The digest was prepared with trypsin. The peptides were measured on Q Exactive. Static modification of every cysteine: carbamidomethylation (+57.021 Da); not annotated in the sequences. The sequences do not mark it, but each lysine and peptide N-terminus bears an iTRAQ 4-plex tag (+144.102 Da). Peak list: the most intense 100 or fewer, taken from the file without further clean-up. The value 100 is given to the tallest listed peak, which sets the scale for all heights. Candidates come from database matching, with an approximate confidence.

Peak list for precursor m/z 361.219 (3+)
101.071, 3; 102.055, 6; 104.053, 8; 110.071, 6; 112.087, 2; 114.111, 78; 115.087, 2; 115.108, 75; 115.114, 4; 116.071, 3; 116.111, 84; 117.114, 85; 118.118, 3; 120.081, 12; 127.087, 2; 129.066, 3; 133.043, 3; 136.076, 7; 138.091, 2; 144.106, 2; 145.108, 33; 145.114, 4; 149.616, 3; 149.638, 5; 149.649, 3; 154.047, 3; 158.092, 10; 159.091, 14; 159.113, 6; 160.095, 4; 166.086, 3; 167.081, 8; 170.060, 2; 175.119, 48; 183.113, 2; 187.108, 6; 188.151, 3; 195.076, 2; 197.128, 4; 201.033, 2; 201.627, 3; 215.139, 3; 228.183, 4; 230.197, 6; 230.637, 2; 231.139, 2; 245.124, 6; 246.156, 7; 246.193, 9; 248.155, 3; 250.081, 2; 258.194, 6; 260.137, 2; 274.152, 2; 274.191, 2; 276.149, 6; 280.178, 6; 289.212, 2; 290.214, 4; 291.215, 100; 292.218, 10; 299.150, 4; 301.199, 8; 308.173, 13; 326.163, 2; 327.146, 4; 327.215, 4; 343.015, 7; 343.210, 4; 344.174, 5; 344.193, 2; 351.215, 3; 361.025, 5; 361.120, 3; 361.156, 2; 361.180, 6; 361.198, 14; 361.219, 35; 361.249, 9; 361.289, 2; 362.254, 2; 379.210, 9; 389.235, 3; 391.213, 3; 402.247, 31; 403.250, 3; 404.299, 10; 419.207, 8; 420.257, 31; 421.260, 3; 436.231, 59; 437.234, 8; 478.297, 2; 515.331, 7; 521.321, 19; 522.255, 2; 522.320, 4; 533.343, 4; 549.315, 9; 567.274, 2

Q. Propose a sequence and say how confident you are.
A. YAGLLEK
Assignment confidence: probable

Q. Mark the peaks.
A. 291.215 -> y1 | 420.257 -> y2 | 533.343 -> y3 | 308.173 -> b1 | 379.210 -> b2 | 436.231 -> b3 | 549.315 -> b4 | 274.191 -> y1-NH3 | 402.247 -> y2-H2O | 201.627 -> y2-H2O++ | 515.331 -> y3-H2O | 280.178 -> a1 | 351.215 -> a2 | 521.321 -> a4 | 361.219 -> p+++ | 101.071 -> int. AG-CO | 129.066 -> int. AG | 102.055 -> imm(E) | 136.076 -> imm(Y) | 145.108 -> intact tag | 114.111 -> reporter | 115.108 -> reporter | 115.114 -> reporter | 116.111 -> reporter | 117.114 -> reporter | 118.118 -> reporter iso1 | 292.218 -> y1 iso1 | 403.250 -> y2-H2O iso1 | 421.260 -> y2 iso1 | 437.234 -> b3 iso1 | 522.320 -> a4 iso1